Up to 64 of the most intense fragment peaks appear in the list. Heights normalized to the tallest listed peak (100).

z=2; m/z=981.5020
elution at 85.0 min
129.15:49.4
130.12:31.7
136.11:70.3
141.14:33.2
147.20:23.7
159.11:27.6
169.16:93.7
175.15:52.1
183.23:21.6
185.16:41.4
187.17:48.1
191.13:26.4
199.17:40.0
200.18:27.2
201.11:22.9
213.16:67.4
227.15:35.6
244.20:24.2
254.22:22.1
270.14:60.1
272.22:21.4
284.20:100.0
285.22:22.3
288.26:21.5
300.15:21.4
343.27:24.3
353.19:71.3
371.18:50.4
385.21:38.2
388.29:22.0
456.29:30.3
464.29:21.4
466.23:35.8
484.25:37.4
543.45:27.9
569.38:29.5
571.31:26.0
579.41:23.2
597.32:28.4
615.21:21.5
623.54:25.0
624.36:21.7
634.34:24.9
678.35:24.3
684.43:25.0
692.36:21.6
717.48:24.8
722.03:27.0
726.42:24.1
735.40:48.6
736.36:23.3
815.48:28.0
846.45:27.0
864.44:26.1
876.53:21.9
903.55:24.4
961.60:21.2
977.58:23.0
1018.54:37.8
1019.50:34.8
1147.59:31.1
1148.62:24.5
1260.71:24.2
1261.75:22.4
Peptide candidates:
#1 FAPDGTLLEGPATHGLTPAP, highly likely, 90%
Elemental formula: C89H136N22O28; Theoretical neutral mass: 1960.9894 Da; Precursor error: +0.0 ppm; Bond coverage: 9 of 19; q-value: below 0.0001; Protein: FAD dependent oxidoreductase (MSMEI_0621, I7FWQ6); Species: Mycolicibacterium smegmatis; Neutral mass: 1960.989 Da; Order not shown by the fragments: F1-L7, A12-T13, H14-L16, A19-P20
Identified fragments:
- y3, 284.20
- y2-H2O, 169.16
- y2, 187.17
- y4, 385.21
- y11, 1018.54
- y12, 1147.59
- b8, 815.48
- y9-H2O, 846.45
- a2, 191.13
- y9, 864.44
- b6-H2O, 571.31
- b7-H2O, 684.43
- y12+i, 1148.62
- y13, 1260.71
- y13+i, 1261.75
- y7, 692.36
- a3, 288.26
- y10, 961.60

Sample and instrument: The sample material stems from Mycolicibacterium smegmatis. Experimental condition: material: whole cells; medium: Middlebrook 7H9; time: mid-exponential phase (OD600 0.8); genotype: wild type. The enzyme used for digestion was trypsin. Instrument = Orbitrap Fusion. Fragment tolerance: 0.5 m/z.